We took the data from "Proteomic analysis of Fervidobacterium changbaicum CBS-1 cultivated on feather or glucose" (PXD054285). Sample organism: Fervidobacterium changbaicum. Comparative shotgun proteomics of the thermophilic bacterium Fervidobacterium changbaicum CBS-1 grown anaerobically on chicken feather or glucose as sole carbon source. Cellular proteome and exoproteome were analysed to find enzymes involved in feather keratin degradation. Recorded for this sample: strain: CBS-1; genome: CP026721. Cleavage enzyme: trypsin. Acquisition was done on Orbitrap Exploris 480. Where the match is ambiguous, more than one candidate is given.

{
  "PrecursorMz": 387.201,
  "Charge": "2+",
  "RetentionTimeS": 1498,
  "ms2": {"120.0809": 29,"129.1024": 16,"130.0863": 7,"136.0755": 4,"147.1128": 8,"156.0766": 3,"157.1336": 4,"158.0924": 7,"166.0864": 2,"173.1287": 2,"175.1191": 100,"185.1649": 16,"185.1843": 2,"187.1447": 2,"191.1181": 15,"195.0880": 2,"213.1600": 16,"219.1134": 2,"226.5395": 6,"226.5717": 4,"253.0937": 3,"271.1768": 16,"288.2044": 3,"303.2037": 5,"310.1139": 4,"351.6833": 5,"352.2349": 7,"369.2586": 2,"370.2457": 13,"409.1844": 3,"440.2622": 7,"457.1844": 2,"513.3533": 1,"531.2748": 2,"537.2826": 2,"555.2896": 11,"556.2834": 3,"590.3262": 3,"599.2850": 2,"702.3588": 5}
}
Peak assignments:
- y1 +K, 147.1128
- y3 +GV, 303.2037
- y4 +H, 440.2622
- y5 +D, 555.2896
- y6 +F, 702.3588
- y6^2, 351.6833
- b2 +AF, 219.1134
- y1-H2O, 129.1024
- y1-NH3, 130.0863
- y5-H2O, 537.2826
- a2, 191.1181
- internal DHG, 310.1139
- internal DHGV, 409.1844
- internal FDHG, 457.1844
- immonium F, 120.0809
Rank 1: AFDHGVK
Certainty: 0.99
Modifications: none
Backbone bonds with an ion: 5 of 6
Neutral mass: 772.387 Da
Peptide ends: one end was not made by the enzyme
Stretches of unproven order: G5-V6